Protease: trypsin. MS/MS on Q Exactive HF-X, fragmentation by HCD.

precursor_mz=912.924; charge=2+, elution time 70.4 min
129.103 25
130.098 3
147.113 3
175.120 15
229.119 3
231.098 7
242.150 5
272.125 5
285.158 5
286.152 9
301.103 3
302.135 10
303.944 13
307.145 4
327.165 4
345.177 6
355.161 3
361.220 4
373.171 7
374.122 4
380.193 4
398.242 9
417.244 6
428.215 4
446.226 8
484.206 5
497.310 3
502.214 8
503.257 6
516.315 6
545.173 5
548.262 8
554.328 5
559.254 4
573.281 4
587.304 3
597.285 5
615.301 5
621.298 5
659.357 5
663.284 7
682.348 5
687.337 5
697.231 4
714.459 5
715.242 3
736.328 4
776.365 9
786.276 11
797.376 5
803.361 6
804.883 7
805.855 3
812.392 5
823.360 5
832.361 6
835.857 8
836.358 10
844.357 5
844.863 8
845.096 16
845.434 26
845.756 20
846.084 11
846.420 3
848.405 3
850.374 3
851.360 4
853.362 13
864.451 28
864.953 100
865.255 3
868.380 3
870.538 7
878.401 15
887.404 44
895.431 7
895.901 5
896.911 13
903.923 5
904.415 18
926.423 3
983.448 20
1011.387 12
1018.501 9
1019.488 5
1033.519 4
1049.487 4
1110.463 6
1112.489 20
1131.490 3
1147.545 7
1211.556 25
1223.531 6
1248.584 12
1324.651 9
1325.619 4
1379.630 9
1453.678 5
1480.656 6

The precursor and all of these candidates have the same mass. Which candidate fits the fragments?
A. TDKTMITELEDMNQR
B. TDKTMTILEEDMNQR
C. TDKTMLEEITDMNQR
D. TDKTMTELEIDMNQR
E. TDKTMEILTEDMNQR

D, namely TDKTMTELEIDMNQR.

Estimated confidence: almost certain, 99%
Labelled peaks: y1 175.12; y2-NH3 286.15; b3-H2O 327.17; b3 345.18; b4-H2O 428.22; b4 446.23; y4 548.26; b5-H2O 559.25; b10-NH3²⁺ 573.28; y5 663.28; y6 776.37; y13²⁺ 804.88; y7-H2O 887.40; precursor-H2O²⁺ 903.92; precursor-NH3²⁺ 904.42; y8 1018.50; b9 1049.49; y9 1147.55; y10 1248.58; y11 1379.63; y12 1480.66